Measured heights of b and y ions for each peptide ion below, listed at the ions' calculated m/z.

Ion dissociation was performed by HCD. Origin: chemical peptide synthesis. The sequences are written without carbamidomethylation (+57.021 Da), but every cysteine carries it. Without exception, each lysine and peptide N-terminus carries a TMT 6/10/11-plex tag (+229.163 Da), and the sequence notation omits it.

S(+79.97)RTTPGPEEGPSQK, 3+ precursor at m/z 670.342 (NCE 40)
277.138 40 (b_2^2), 344.713 360 (y_4^2), 373.224 120 (y_5^2), 376.276 999 (y_1), 397.169 80 (b_1), 455.223 80 (b_6^2), 504.334 490 (y_2), 550.793 90 (y_8^2), 568.271 110 (b_8^2), 579.304 110 (y_9^2),
591.366 659 (y_3), 627.830 160 (y_10^2), 632.792 80 (b_9^2), 688.419 669 (y_4), 745.441 869 (y_5), 874.483 330 (y_6), 1003.526 90 (y_7), 1100.578 80 (y_8), 1254.653 90 (y_10)

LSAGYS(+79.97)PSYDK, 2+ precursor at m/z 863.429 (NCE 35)
343.254 460 (b_1), 376.276 999 (y_1), 430.286 340 (b_2), 491.303 190 (y_2), 501.323 230 (b_3), 558.345 320 (b_4), 654.366 130 (y_3), 721.408 180 (b_5), 741.398 60 (y_4), 838.451 649 (y_5)

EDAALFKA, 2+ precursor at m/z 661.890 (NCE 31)
359.213 290 (b_1), 447.313 350 (y_2), 474.240 969 (b_2), 545.277 400 (b_3), 594.381 519 (y_3), 616.314 649 (b_4), 617.366 689 (b_7^2), 707.465 420 (y_4), 729.398 739 (b_5), 778.502 370 (y_5),
849.540 999 (y_6), 876.466 490 (b_6), 964.567 430 (y_7)

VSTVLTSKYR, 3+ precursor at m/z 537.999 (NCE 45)
175.119 999 (y_1), 329.239 260 (b_1), 338.182 90 (y_2), 391.740 30 (y_4^2), 416.271 210 (b_2), 442.264 40 (y_5^2), 498.806 30 (y_6^2), 517.318 559 (b_3), 548.340 30 (y_7^2), 598.864 40 (y_8^2),
616.387 380 (b_4), 642.380 160 (y_9^2), 695.440 50 (y_3), 719.440 50 (b_9^2), 782.472 70 (y_4), 883.520 90 (y_5), 996.604 100 (y_6), 1095.672 40 (y_7), 1196.720 30 (y_8), 1283.752 80 (y_9)

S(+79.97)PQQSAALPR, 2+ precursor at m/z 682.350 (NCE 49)
175.119 889 (y_1), 272.172 999 (y_2), 385.256 180 (y_3), 397.169 360 (b_1), 456.293 180 (y_4), 527.330 190 (y_5), 614.362 250 (y_6), 622.280 160 (b_3), 742.421 180 (y_7), 750.339 30 (b_4),
870.479 120 (y_8), 967.532 300 (y_9), 979.445 20 (b_7)

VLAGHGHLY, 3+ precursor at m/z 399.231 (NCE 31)
182.081 370 (y_1), 295.165 90 (y_2), 313.656 70 (y_5^2), 329.239 529 (b_1), 342.167 30 (y_6^2), 354.224 160 (b_5^2), 382.734 240 (b_6^2), 432.224 70 (y_3), 442.323 729 (b_2), 451.264 450 (b_7^2),
489.246 80 (y_4), 507.806 40 (b_8^2), 513.360 330 (b_3), 570.381 699 (b_4), 626.305 40 (y_5), 683.326 50 (y_6), 707.440 390 (b_5), 754.363 30 (y_7), 764.462 999 (b_6), 867.447 10 (y_8)